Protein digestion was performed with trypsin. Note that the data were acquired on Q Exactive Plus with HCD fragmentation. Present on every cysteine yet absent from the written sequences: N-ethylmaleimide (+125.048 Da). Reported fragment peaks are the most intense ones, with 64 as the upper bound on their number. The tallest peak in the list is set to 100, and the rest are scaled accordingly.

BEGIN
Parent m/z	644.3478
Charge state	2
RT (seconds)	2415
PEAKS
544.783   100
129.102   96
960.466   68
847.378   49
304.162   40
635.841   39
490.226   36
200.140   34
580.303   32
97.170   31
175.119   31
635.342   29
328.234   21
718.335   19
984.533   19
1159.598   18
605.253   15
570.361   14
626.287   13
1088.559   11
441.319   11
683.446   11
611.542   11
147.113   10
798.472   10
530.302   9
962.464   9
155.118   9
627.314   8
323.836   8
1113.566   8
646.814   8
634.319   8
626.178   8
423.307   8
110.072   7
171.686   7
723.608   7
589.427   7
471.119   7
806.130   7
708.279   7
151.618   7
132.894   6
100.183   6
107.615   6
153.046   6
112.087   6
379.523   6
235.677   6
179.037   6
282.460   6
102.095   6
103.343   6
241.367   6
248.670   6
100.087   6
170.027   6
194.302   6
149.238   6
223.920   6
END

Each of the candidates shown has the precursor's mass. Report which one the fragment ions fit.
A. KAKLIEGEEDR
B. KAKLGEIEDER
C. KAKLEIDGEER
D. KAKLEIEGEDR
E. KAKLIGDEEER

C fits best. Tally of matched b and y ions: 13 for A, 13 for B, 18 for C, 15 for D and 13 for E.

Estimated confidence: very high
Peak assignments:
| m/z | ion |
|---|---|
| 175.119 | y1 |
| 304.162 | y2 |
| 490.226 | y4 |
| 605.253 | y5 |
| 718.335 | y6 |
| 847.378 | y7 |
| 960.466 | y8 |
| 1088.559 | y9 |
| 544.783 | y9++ |
| 1159.598 | y10 |
| 580.303 | y10++ |
| 200.140 | b2 |
| 328.234 | b3 |
| 441.319 | b4 |
| 570.361 | b5 |
| 683.446 | b6 |
| 798.472 | b7 |
| 984.533 | b9 |
| 423.307 | b4-H2O |
| 635.342 | parent-H2O++ |
| 635.841 | parent-NH3++ |
| 112.087 | imm R-NH3 |